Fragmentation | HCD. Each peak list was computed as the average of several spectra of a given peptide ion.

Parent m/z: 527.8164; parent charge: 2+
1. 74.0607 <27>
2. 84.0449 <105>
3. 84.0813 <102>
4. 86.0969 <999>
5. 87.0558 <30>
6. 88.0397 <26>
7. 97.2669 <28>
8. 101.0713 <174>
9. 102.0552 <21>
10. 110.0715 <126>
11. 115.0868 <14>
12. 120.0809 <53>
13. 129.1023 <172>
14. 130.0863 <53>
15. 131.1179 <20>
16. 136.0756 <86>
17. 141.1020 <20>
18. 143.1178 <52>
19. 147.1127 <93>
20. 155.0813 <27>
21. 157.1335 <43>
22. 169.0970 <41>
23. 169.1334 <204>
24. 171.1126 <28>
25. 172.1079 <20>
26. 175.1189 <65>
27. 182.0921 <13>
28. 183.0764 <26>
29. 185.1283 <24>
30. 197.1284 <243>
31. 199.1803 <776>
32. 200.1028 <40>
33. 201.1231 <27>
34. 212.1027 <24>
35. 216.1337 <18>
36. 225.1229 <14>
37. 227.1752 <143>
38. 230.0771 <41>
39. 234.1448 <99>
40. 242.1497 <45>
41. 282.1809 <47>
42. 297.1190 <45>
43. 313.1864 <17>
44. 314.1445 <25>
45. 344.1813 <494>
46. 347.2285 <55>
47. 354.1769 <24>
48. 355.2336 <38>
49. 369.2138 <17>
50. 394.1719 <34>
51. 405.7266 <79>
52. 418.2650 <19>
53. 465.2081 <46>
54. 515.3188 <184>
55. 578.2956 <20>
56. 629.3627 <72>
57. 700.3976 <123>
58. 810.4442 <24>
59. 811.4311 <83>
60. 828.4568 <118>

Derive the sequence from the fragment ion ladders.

For precursor m/z 527.8164 and charge 2+: neutral mass 1053.618 Da.

The y-ion series, read from the C-terminus, with a start of 19.018 (water plus a proton):
y1 147.1127: +128.0949 = K
y2 234.1448: +87.0321 = S
y3 347.2285: +113.0837 = L/I
y4 418.2650: +71.0365 = A
y5 515.3188: +97.0538 = P
y6 629.3627: +114.0439 = N
y7 700.3976: +71.0349 = A
y8 828.4568: +128.0592 = Q
The last y ion falls 226.17 short of MH+, which corresponds to perhaps L/I + L/I

b ions: N-terminus first, starting mass one proton (1.007):
b2 227.1752: +226.1679 = perhaps L/I + L/I
b3 355.2336: +128.0584 = Q

That gives <226.1679>QANPALSK; these steps do not settle the rest. L stands for leucine or isoleucine, which have the same mass.

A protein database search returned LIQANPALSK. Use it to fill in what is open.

226.1679 = LI (calculated 226.168)
The peptide's calculated mass is 1053.618 Da.

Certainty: high, 99%
What each peak is:
mz,ion
84.04,Imm-Q-NH3
84.08,Imm-K-NH3
86.10,Imm-L/I
87.06,Imm-N
101.07,Imm-Q
129.10,y1-H2O
130.09,y1-NH3
141.10,int. PA-CO
147.11,y1
157.13,int. AL-CO
169.10,int. PA
172.11,int. QA-CO
185.13,int. AL
199.18,a2
200.10,int. QA
201.12,int. LS
212.10,int. NP
216.13,y2-H2O
227.18,b2
234.14,y2
242.15,int. IQ
282.18,int. PAL
313.19,int. IQA
314.14,int. QAN
347.23,y3
354.18,int. ANPA
355.23,b3
369.21,int. PALS
405.73,y8-H2O++
418.27,y4
515.32,y5
629.36,y6
700.40,y7
810.44,y8-H2O
811.43,y8-NH3
828.46,y8